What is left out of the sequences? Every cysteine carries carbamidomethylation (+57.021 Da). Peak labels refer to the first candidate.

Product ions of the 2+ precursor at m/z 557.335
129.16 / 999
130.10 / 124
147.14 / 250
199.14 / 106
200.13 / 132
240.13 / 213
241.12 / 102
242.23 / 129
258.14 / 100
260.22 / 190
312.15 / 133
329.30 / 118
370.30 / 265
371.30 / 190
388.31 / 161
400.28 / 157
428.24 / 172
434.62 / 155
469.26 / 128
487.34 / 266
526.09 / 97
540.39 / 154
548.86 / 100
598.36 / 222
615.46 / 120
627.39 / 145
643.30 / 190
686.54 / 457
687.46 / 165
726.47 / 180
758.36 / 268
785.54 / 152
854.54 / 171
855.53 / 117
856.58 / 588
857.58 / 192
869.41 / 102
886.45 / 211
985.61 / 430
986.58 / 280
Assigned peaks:
129.16: y1-H2O
147.14: y1
240.13: b2-H2O
242.23: y2-H2O
258.14: b2
260.22: y2
312.15: b3-NH3
329.30: b3
370.30: y3-H2O
388.31: y3
400.28: a4
428.24: b4
487.34: y4
598.36: y5-NH3
615.46: y5
627.39: b6
686.54: y6
687.46: y6 isotope
726.47: b7
785.54: y7
854.54: b8
855.53: b8 isotope
856.58: y8
857.58: y8 isotope
985.61: y9
986.58: y9 isotope
Peptide call: KEAVAQVQIK
How sure: 99%
Modified residues: none
Monoisotopic mass: 1112.6554 Da
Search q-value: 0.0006
Protein match: Small ribosomal subunit protein uS9c (rps9, O20029)
Position in protein: 12-21
Neutral mass: 1112.655 Da

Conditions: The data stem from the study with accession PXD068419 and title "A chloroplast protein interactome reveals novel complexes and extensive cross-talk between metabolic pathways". organism=Chlamydomonas reinhardtii. Affinity purification-mass spectrometry of Venus-3xFLAG-tagged chloroplast proteins in Chlamydomonas reinhardtii was used to map chloroplast protein-protein interactions. Each tagged bait line was purified twice from independently grown cultures, and co-purifying proteins were identified by LC-MS/MS. Experimental condition: material: cells; genotype: expressing Venus-3xFLAG-tagged chloroplast protein; treatment: anti-FLAG affinity purification; medium: TP medium, air bubbling, 150 umol photons m-2 s-1 light; extract: FLAG pull-down eluate, in-gel tryptic digest. The protein sample was treated with trypsin for digestion. Data were collected on Orbitrap Fusion Lumos. Fragment m/z values are accurate only to about 0.5.